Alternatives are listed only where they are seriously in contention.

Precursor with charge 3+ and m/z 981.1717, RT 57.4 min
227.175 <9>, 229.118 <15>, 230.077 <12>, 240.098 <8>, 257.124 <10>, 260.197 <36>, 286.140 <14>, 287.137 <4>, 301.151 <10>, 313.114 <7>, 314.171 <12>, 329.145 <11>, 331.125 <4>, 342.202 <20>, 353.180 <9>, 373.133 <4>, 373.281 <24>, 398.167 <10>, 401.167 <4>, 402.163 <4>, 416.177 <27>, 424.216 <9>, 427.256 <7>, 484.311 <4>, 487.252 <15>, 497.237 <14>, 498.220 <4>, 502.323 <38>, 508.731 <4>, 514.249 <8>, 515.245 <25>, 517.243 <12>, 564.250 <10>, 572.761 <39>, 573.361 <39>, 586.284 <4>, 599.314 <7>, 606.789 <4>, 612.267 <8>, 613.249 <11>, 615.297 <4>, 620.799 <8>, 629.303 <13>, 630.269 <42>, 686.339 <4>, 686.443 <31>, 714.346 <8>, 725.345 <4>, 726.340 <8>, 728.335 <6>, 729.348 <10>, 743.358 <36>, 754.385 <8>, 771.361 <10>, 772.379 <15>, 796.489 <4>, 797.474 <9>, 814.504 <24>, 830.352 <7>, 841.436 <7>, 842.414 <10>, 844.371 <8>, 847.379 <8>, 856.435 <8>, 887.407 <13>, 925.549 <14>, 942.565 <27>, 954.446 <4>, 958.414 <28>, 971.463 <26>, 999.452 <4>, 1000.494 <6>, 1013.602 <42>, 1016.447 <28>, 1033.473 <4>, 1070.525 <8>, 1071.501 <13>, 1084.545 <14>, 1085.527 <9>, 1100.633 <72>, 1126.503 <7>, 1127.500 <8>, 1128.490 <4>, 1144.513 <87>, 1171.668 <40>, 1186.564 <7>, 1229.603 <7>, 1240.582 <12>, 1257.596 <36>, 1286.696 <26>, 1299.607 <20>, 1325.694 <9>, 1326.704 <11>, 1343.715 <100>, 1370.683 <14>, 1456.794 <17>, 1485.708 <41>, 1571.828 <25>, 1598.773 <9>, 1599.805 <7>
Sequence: SVNDVKEDEQILDIGDASAQQLAEILK (very strong)
Modified residues: none
Precursor mass error: +0.2 ppm
Intensity explained: 73%
Bonds covered: 22 of 26
Interpreted peaks: y13 at 1343.715, b10 at 1144.513, y10 at 1100.633, y9 at 1013.602, b13 at 1485.708, y11 at 1171.668, b10 2+ at 572.761, y5 at 573.361, y4 at 502.323, y2 at 260.197, b13 2+ at 743.358, b11 at 1257.596, y6 at 686.443, b9 at 1016.447, y8 at 942.565, b4 at 416.177, y12 at 1286.696, y15 at 1571.828, b5 at 515.245, y3 at 373.281, y7 at 814.504, int ILD at 342.202, y14 at 1456.794, a5 at 487.252, int LD at 229.118, b7 at 772.379, b12 at 1370.683, b5-H2O at 497.237, int DIG at 286.140, b11 2+ at 629.303, b8 at 887.407, int LAE at 314.171, int ND at 230.077, int VND at 329.145, y13-H2O isotope at 1326.704, b10-NH3 2+ at 564.250, b3 at 301.151, b4-H2O at 398.167, int QQ at 257.124, y13-H2O at 1325.694, y7-NH3 at 797.474, int IL at 227.175, b10-H2O isotope at 1127.500, b10-H2O at 1126.503, int LAEI at 427.256, a11 at 1229.603, int GDAS at 331.125, y7-H2O at 796.489, int DEQ at 373.133, int SAQ at 287.137, b9 2+ at 508.731, b5-NH3 at 498.220, int DIGD at 401.167, y4-H2O at 484.311

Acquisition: Sampled organism(s): Salmonella enterica subsp. enterica serovar Cerro. Streptavidin bead pull-down with biotinylated DNA probes, SDS-PAGE, in-gel trypsin digestion, Strata X desalting, nano-LC C18 (44 min gradient), Q Exactive HCD MS/MS, Mascot search. Recorded for this sample: strain: Cerro 87; material: cell lysate pull-down; medium: LB; treatment: PT-modified DNA probe B12 pull-down. Protease for the digest: trypsin. The experiment used Q Exactive as its mass spectrometer.